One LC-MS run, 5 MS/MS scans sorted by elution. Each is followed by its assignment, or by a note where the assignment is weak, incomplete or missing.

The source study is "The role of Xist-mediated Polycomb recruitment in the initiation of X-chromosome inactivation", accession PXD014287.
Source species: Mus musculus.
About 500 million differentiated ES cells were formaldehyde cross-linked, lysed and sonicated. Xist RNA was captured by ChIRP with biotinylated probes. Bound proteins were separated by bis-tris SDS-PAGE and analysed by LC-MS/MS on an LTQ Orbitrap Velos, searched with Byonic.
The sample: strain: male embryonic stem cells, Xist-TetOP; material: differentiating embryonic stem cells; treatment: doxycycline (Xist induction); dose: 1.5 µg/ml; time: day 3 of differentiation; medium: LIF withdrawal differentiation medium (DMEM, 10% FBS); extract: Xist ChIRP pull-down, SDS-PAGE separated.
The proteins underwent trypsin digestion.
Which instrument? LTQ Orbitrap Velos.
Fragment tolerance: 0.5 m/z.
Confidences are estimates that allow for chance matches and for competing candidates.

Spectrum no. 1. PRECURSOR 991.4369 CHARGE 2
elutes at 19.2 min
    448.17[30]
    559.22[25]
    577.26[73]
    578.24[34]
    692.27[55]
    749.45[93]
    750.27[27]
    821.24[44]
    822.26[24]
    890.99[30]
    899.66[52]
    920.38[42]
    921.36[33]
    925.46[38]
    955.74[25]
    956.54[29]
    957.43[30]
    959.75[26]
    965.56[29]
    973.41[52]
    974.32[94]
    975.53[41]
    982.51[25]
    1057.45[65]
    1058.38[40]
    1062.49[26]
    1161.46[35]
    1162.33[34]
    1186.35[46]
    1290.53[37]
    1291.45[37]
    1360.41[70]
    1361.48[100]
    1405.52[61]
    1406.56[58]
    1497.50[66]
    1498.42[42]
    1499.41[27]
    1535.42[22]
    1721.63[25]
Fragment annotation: {"y4": 448.17, "y5 +E": 577.26, "y6 +D": 692.27, "y7 +E": 821.24, "y8 +V": 920.38, "y9 +H": 1057.45, "y10 +E": 1186.35, "y11 +C[Propionamide]": 1360.41, "y12 +H": 1497.50, "y12^2": 749.45, "y15^2 +NSV": 899.66, "y16^2 +L": 955.74, "b8": 925.46, "b9 +H": 1062.49, "b10 +V": 1161.46, "b11 +E": 1290.53, "b12 +D": 1405.52, "y5-H2O": 559.22, "p-H2O^2": 982.51, "y5 13C": 578.24, "y7 13C": 822.26, "y9 13C": 1058.38, "b11 13C": 1291.45, "b12 13C": 1406.56, "y12 13C": 1498.42}
First choice: ALNSVHC[Propionamide]EHVEDEGESR (confidence 99%)
Taxon: Mus musculus | Peptide ends: one end was not made by the enzyme

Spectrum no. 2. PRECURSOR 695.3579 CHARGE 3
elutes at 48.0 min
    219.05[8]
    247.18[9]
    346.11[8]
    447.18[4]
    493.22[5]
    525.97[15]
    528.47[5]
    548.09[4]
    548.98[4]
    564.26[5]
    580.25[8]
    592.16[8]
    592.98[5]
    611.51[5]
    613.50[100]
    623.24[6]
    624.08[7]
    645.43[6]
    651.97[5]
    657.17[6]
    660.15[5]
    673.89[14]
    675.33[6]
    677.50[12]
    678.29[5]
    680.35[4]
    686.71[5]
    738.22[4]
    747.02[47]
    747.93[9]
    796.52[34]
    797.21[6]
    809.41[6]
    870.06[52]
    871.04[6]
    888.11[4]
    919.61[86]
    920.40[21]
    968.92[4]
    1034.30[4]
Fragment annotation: {"y5": 623.24, "y7 +AN[Deamidated]": 809.41, "y9^2 +LK": 525.97, "y13^2": 747.02, "y14^2 +V": 796.52, "y15^2 +M[Oxidation]": 870.06, "y15^3": 580.25, "y16^2 +V": 919.61, "y16^3": 613.50, "y17^2 +V": 968.92, "b2 +FV": 247.18, "b3 +V": 346.11, "b4 +M[Oxidation]": 493.22, "b5 +V": 592.16, "b9": 1034.30, "b12^2 +LKA": 673.89, "b6-H2O": 675.33, "a2": 219.05, "a5": 564.26}
First choice: FVVM[Oxidation]VTPEDLKAN[Deamidated]AEYIK (confidence 90%)

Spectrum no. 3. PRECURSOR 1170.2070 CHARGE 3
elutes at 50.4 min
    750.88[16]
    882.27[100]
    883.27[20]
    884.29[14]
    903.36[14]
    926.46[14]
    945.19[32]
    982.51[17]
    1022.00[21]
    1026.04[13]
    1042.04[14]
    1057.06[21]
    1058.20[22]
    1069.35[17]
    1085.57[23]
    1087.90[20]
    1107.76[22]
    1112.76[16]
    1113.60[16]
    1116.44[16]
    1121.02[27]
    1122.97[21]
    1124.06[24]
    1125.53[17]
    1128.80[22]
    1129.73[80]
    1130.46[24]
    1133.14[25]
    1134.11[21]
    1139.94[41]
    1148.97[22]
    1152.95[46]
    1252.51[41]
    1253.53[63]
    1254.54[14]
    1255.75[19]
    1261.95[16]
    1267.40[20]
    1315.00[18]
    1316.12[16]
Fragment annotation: -
First choice: unassigned

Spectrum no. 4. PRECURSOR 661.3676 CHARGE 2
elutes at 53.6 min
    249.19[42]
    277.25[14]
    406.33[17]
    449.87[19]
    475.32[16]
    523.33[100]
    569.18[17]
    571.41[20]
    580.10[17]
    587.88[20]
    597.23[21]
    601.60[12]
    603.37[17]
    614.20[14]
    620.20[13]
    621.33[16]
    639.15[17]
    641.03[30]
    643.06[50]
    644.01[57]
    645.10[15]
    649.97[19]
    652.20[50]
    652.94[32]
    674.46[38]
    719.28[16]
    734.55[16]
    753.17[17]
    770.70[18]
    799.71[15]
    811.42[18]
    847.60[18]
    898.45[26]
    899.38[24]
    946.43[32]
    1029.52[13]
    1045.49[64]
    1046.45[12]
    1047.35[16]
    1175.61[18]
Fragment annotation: {"y4": 475.32, "y5 +Q": 603.37, "y6 +A": 674.46, "y7 +H": 811.42, "y8 +S": 898.45, "y8^2": 449.87, "y9 +F": 1045.49, "y9^2": 523.33, "y10^2 +I": 580.10, "b2 +YI": 277.25, "b6": 719.28, "b8 +QV": 946.43, "b10 +TK": 1175.61, "b9-H2O": 1029.52, "a2": 249.19, "y7^2 or b3-H2O": 406.33, "p-H2O^2": 652.20, "y9 13C": 1046.45}
First choice: YIFSHAQVTKK (confidence 99%)
Taxon: Mus musculus | Peptide ends: one end was not made by the enzyme

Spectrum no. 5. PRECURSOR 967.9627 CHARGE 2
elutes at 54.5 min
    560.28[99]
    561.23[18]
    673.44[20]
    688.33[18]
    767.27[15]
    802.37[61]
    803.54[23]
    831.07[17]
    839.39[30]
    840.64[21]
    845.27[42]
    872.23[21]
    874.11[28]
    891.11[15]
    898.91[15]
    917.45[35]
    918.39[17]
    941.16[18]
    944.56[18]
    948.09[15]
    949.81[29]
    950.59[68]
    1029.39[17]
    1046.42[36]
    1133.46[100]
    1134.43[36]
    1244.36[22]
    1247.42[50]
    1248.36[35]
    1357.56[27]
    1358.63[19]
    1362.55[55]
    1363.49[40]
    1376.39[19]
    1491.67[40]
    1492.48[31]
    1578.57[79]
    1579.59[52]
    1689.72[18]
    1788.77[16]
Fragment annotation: {"y5": 560.28, "y6 +I": 673.44, "y8 +DE": 917.45, "y9 +E": 1046.42, "y10 +S": 1133.46, "y11 +N": 1247.42, "y12 +D": 1362.55, "y13 +E": 1491.67, "y14 +S": 1578.57, "y15^2 +V": 839.39, "b7": 688.33, "b16": 1689.72, "b17 +V": 1788.77, "y9-NH3": 1029.39, "y16-H2O^2": 874.11, "b9-NH3": 872.23, "b12-H2O": 1244.36, "b13-H2O": 1357.56, "y7 or b8": 802.37, "y5 13C": 561.23, "y8 13C": 918.39, "y10 13C": 1134.43, "y11 13C": 1248.36, "b13-H2O 13C": 1358.63, "y12 13C": 1363.49, "y13 13C": 1492.48, "y14 13C": 1579.59}
First choice: IGSVSEDNSEDEISNLVK (confidence 99%)
Taxon: Mus musculus | Peptide ends: one end was not made by the enzyme